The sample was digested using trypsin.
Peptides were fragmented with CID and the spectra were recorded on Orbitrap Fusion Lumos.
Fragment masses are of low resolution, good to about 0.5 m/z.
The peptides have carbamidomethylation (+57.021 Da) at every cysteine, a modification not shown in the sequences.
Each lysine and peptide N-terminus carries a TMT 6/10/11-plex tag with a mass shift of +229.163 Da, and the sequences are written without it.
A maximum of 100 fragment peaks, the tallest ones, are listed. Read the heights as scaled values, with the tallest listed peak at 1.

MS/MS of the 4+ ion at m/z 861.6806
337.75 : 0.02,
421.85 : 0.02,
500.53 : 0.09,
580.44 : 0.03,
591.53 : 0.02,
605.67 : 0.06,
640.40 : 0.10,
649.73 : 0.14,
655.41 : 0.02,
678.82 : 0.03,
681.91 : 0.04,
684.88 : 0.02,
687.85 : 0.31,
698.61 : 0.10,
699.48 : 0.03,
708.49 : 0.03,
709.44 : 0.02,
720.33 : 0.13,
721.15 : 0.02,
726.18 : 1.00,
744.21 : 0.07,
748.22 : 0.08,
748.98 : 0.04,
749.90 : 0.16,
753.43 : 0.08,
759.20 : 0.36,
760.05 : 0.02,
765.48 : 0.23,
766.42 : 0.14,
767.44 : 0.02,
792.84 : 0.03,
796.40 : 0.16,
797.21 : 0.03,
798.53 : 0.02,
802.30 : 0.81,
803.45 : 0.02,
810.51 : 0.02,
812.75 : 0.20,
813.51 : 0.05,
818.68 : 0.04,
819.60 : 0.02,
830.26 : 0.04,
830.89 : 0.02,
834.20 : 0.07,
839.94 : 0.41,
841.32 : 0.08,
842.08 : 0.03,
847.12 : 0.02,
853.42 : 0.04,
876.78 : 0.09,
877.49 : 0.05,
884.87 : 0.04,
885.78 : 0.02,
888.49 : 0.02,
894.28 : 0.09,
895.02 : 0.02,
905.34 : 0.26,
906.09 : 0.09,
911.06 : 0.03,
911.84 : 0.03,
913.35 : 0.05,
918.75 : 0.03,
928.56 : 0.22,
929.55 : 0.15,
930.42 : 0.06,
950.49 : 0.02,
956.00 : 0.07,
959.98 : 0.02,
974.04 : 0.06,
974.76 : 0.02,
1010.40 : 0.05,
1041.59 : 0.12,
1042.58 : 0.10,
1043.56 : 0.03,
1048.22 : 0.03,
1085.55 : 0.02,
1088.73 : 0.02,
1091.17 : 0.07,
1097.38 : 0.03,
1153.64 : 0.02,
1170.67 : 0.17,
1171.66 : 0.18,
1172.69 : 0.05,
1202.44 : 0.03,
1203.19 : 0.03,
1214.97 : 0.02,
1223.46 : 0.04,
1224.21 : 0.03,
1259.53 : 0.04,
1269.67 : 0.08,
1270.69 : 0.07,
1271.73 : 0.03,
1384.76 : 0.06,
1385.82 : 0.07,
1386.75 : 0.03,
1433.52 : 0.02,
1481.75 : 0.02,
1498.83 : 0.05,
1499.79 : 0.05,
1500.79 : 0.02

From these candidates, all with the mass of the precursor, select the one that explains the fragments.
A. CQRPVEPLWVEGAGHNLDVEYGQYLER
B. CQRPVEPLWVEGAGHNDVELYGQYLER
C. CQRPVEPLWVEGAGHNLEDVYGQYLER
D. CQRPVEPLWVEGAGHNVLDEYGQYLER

B. Matching b and y ions: 25 for A, 29 for B, 24 for C and 26 for D.

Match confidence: very strong
Annotation:
500.53 → b6²⁺
580.44 → y4
649.73 → b15³⁺
687.85 → b16³⁺
698.61 → b9²⁺
708.49 → y5
726.18 → b17³⁺
748.22 → b10²⁺
749.90 → y12²⁺
753.43 → b4-H2O
759.20 → b18³⁺
765.48 → y6
766.42 → y6 iso1
812.75 → b11²⁺
818.68 → y13²⁺
847.12 → y14²⁺
876.78 → b13²⁺
905.34 → b14²⁺
911.06 → y16²⁺
928.56 → y7
929.55 → y7 iso1
1041.59 → y8
1042.58 → y8 iso1
1170.67 → y9
1223.46 → y21²⁺
1269.67 → y10
1270.69 → y10 iso1
1384.76 → y11
1385.82 → y24²⁺
1498.83 → y12
1499.79 → y12 iso1